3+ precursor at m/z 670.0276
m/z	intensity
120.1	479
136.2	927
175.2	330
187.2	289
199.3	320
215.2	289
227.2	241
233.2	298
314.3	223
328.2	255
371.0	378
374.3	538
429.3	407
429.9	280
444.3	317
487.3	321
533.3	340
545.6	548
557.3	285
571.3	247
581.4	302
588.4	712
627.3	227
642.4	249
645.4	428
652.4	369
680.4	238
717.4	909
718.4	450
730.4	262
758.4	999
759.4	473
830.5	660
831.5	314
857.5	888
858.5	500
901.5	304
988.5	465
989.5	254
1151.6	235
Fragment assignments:
175.2  y1
487.3  y4
588.4  y5
717.4  y6
830.5  y7
901.5  y8
988.5  y9
1151.6  y10
645.4  b6
758.4  b7
857.5  b8
429.3  b8++
571.3  y5-NH3
557.3  b5-NH3
627.3  b6-H2O
314.3  b6-H2O++
730.4  a7
374.3  y3 or b3
136.2  imm Y
718.4  y6 iso1
759.4  b7 iso1
831.5  y7 iso1
858.5  b8 iso1
989.5  y9 iso1
Suggested sequence: K(+57.02)STAEAIVYSALETLAQR, possible, 60%; or (+57.02)-KSTAEAIVYSALETLAQR, unlikely, 10%; or none of these, unlikely, 30%
The peaks do not settle the modification site.
Measured neutral mass: 2007.061 Da

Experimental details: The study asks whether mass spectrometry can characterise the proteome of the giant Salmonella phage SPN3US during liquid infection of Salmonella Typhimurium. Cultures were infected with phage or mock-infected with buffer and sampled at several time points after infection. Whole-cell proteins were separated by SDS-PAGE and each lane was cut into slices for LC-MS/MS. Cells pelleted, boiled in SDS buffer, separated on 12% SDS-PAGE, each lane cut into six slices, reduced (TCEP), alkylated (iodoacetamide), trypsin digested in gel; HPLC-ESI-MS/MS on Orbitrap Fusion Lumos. Sample conditions: organism: Salmonella enterica serovar Typhimurium; material: cells; medium: M9CA medium with glucose. Peptides were generated by digestion with trypsin. The experiment used Orbitrap Fusion Lumos as its mass spectrometer. Fragment masses are of low resolution, good to about 0.5 m/z.